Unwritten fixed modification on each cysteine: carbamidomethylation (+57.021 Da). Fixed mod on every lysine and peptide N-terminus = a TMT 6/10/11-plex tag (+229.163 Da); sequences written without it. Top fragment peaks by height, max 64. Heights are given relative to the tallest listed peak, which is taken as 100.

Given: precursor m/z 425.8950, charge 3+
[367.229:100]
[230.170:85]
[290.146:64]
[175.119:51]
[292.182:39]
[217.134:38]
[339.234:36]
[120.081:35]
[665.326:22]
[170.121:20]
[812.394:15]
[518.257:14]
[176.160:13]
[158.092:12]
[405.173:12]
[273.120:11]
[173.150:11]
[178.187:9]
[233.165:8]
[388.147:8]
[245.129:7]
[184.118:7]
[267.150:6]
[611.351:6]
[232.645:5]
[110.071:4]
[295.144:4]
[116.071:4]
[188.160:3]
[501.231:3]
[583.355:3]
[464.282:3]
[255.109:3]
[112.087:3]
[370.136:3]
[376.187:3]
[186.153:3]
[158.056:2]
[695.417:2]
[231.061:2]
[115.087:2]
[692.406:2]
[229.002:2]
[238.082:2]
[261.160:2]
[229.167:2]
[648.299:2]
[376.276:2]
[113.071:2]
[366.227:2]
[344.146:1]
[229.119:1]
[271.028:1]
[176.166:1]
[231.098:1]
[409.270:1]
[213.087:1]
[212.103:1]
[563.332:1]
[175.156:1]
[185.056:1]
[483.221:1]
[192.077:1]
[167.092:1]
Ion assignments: 175.119 is y1 | 290.146 is y2 | 405.173 is y3 | 518.257 is y4 | 665.326 is y5 | 812.394 is y6 | 367.229 is b1 | 184.118 is b1 2+ | 464.282 is b2 | 232.645 is b2 2+ | 611.351 is b3 | 158.092 is y1-NH3 | 273.120 is y2-NH3 | 388.147 is y3-NH3 | 501.231 is y4-NH3 | 648.299 is y5-NH3 | 339.234 is a1 | 583.355 is a3 | 217.134 is int. PF-CO | 229.119 is int. LD | 231.061 is int. DD | 233.165 is int. FL-CO | 245.129 is int. PF | 261.160 is int. FL | 267.150 is int. FF-CO | 295.144 is int. FF | 344.146 is int. LDD | 376.187 is int. FLD | 110.071 is immonium H | 112.087 is immonium R-NH3 | 120.081 is immonium F | 230.170 is cleaved tag
Hits:
1) HPFFLDDR	99%
PTMs: only the fixed ones | Elemental formula: C57[13C]4H87N14[15N]O15 | Error: +1.7 ppm | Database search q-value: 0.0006 | Organism: Homo sapiens | Precursor neutral mass: 1274.663 Da | Residues whose order the peaks leave open: none

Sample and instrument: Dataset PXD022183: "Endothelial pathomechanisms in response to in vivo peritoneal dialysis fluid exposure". Species of origin: Homo sapiens. Protease used: trypsin. Instrument and fragmentation method: Q Exactive, HCD.